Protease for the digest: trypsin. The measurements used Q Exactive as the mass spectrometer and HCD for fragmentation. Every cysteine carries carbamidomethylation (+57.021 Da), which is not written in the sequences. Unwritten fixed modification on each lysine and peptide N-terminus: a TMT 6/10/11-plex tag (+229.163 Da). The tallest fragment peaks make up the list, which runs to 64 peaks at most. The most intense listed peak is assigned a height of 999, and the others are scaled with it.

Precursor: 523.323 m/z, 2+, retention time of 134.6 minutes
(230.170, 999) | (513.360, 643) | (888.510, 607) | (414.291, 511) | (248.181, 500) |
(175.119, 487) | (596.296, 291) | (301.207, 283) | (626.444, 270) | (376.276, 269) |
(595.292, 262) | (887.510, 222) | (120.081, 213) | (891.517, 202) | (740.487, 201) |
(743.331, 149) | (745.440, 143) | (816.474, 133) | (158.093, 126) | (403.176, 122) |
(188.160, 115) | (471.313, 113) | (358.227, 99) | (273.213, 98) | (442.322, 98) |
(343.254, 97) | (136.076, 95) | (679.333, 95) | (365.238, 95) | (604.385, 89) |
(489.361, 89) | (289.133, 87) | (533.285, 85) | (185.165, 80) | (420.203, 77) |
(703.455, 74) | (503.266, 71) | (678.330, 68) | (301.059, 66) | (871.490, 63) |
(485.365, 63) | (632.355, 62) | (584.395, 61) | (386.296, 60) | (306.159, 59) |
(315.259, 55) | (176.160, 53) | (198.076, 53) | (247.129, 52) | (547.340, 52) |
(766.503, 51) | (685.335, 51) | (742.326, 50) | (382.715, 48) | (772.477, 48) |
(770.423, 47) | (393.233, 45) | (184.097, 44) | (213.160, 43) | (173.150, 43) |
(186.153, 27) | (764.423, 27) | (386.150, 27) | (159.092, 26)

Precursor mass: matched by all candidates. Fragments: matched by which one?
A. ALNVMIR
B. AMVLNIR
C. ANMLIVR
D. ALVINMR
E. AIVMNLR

Pick D, ALVINMR. b and y ions with a match: 5 for A, 3 for B, 3 for C, 11 for D and 7 for E.

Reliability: 99%
Annotated peaks: y1-NH3 158.093, y1 175.119, intact tag 230.170, a1 273.213, y2-NH3 289.133, b1 301.207, y2 306.159, a2 386.296, y3-NH3 403.176, b2 414.291, y3 420.203, a3 485.365, b3 513.360, y4 533.285, b4 626.444, y5 632.355, b5 740.487, y6 745.440